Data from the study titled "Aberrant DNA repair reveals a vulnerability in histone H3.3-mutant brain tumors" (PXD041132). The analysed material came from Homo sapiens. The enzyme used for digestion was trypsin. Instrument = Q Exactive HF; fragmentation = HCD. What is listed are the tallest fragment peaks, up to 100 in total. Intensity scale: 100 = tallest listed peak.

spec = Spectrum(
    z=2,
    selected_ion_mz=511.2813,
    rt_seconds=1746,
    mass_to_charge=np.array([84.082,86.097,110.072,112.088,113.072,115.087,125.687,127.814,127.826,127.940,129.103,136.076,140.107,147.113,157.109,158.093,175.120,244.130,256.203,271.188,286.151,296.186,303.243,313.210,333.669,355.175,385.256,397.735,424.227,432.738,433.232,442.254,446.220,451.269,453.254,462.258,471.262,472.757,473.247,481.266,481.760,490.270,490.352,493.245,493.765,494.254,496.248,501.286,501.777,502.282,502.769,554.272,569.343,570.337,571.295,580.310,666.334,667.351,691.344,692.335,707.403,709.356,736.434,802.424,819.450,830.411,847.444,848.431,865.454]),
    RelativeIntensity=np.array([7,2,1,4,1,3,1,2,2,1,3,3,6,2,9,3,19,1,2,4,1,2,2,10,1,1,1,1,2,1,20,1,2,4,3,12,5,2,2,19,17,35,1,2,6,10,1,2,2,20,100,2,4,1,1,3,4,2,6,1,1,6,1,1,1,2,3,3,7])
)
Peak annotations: 175.120 [y1], 451.269 [y3], 580.310 [y4], 709.356 [y5], 865.454 [y6], 433.232 [y6++], 313.210 [b2], 442.254 [b3], 571.295 [b4], 286.151 [b4++], 847.444 [b6], 424.227 [b6++], 157.109 [y1-H2O], 158.093 [y1-NH3], 691.344 [y5-H2O], 692.335 [y5-NH3], 848.431 [y6-NH3], 296.186 [b2-NH3], 554.272 [b4-NH3], 667.351 [b5-NH3], 830.411 [b6-NH3], 819.450 [a6], 502.282 [p-H2O++], 502.769 [p-NH3++], 86.097 [imm L/I], 112.088 [imm R-NH3], 136.076 [imm Y]
Match: RREELYR
Assignment confidence: 99%
Monoisotopic mass: 1020.5465 Da
Mass error: +1.5 ppm
Share of listed intensity explained: 58%
Cleavages seen: 5 of 6
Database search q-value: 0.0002
Protein: Nuclear receptor coactivator 5 (NCOA5, Q9HCD5)
Residues the ladder does not order: L5-Y6